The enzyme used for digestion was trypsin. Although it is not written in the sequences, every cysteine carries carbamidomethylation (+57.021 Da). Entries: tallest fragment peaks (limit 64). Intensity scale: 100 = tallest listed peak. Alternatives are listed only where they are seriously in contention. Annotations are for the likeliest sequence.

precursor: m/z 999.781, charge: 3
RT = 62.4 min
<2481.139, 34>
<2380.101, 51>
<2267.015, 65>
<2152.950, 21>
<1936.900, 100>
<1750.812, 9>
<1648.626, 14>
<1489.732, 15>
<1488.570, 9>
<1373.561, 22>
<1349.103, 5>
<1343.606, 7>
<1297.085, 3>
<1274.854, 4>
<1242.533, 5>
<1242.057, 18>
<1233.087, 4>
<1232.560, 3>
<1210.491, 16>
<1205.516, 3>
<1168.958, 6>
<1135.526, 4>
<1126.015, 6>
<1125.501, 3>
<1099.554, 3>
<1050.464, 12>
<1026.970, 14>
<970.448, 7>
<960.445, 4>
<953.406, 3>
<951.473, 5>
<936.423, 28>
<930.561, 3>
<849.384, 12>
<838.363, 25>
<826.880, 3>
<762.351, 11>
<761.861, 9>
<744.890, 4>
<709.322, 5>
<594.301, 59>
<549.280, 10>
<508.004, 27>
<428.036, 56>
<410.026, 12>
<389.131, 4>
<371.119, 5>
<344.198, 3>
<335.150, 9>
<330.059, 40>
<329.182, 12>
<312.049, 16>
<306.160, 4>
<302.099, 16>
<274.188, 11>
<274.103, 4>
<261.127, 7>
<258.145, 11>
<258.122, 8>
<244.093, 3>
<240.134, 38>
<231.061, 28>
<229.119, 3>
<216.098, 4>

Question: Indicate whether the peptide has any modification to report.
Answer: Negative.

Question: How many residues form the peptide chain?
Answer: Residues: 24.

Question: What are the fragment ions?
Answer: 594.301 y4+; 709.322 y5+ +D; 838.363 y6+ +E; 953.406 y7+ +D; 761.861 y11++; 1750.812 y13+ +VE; 1936.900 y14+ +W; 2152.950 y16+ +TD; 2267.015 y17+ +N; 2380.101 y18+ +L; 2481.139 y19+ +T; 231.061 b2+ +DD; 302.099 b3+ +A; 389.131 b4+ +S; 960.445 y14-NH3++; 1125.501 y17-NH3++; 1232.560 y19-NH3++; 371.119 b4-H2O+; 274.103 a3+; 216.098 SQ internal; 229.119 VE internal; 244.093 DQ internal

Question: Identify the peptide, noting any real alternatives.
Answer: DDASQTLNTDWVEWNRLDEDQQYR, probability 0.99
Probably co-isolated: ASVAWFFEGCGHCDYCNSGNETLCR/3 at m/z 999.73, with 258.145 b3+; 329.182 b4+; 335.150 y2+; 549.280 y4+; 849.384 y7+; 936.423 y8+; 1050.464 y9+; 1210.491 y10+; 1373.561 y11+; 1648.626 y13+